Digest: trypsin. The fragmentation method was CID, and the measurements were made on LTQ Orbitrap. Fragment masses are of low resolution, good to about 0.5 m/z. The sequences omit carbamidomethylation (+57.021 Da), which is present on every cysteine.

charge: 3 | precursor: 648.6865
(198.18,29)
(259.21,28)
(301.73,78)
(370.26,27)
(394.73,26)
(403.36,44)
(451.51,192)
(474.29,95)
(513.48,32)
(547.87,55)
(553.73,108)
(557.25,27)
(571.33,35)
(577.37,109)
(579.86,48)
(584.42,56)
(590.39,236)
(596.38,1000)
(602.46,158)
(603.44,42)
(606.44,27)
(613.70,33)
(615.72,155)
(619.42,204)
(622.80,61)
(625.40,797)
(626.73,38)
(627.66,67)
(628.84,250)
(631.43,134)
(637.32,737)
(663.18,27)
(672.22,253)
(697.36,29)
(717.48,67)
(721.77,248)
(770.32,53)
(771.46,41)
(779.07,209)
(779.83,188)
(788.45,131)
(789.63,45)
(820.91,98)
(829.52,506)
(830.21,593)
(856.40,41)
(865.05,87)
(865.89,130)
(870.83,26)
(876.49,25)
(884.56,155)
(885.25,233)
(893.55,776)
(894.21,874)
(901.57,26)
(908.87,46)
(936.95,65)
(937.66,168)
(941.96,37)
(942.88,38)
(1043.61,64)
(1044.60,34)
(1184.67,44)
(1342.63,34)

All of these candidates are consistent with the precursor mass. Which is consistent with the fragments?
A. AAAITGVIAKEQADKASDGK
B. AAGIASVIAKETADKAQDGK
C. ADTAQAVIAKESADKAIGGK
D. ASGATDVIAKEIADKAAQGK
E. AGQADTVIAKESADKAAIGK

ASGATDVIAKEIADKAAQGK, labeled D. Totals of matched b and y ions: 9 for A, 6 for B, 4 for C, 22 for D and 4 for E.

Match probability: 0.99
Labelled peaks:
198.18  b3-H2O
259.21  a4
370.26  b5-H2O
403.36  y4
451.51  y9++
474.29  y5
553.73  y16+++
577.37  y17+++
579.86  y11++
596.38  y18+++
602.46  y6
603.44  y6 13C
615.72  y12++
619.42  y19-H2O+++ or y19-NH3+++
625.40  y19+++
672.22  y13++ or b14++
697.36  b8-H2O
717.48  y7
721.77  y14++
779.07  y15++
788.45  y8
789.63  y8 13C
820.91  y16-H2O++ or y16-NH3++
829.52  y16++
865.05  y17++
884.56  y9-NH3 or y18-H2O++
893.55  y18++
901.57  y9
1043.61  b11
1044.60  b11 13C